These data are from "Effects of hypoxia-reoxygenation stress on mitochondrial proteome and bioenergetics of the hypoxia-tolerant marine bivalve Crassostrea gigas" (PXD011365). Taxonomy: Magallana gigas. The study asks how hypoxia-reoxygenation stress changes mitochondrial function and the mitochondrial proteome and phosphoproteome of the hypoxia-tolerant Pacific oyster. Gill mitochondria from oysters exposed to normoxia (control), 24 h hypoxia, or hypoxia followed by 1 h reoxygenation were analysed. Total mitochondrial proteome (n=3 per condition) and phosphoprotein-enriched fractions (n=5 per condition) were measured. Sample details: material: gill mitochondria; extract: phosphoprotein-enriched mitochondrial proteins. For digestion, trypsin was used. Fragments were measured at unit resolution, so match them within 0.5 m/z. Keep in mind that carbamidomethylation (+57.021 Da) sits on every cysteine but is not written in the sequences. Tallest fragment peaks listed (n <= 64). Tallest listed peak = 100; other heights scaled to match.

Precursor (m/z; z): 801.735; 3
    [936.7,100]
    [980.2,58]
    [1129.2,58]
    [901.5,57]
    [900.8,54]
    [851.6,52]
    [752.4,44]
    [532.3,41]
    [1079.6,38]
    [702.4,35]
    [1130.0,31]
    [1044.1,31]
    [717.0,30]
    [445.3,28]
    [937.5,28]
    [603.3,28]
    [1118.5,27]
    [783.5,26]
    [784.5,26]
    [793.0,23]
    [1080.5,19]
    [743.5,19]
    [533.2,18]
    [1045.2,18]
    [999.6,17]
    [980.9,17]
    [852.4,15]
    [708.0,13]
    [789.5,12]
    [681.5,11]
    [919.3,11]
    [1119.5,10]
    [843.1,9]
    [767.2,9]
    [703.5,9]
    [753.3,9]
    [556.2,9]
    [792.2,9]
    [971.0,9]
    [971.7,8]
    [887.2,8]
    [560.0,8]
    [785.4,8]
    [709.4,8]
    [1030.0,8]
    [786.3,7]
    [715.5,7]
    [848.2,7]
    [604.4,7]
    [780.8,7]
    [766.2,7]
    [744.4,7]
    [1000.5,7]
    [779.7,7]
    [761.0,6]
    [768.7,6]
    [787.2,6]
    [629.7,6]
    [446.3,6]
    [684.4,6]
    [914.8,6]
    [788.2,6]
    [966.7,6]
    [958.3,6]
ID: GGTVSAGNASGVCDGAAAVVVASGAAVK (fairly confident, 90%)
Mods: only the fixed ones
Chemical formula: C98H167N31O37S
Calculated mass: 2402.1860 Da
Cleavages seen: 12 of 27
Observed mass: 2402.183 Da
Order taken from the database: G1-A9, S10-C13, D14-A16, G24-A25
Ions assigned:
y5 445.3
y5 isotope 446.3
y6 532.3
y6 isotope 533.2
y7 603.3
y7 isotope 604.4
b16^2+ 681.5
y8-H2O 684.4
y8 702.4
y8 isotope 703.5
b17-H2O^2+ 708.0
b9 715.5
b17^2+ 717.0
b18-H2O^2+ 743.5
b18^2+ 752.4
y9-H2O 783.5
b20^2+ 851.6
b21^2+ or y10 900.8
b22^2+ 936.7
b23-H2O^2+ 971.0
y11 971.7
b23^2+ 980.2
b24-H2O^2+ 999.6
b25^2+ 1044.1
b26^2+ 1079.6
b13 1118.5
b13 isotope 1119.5
b27^2+ 1129.2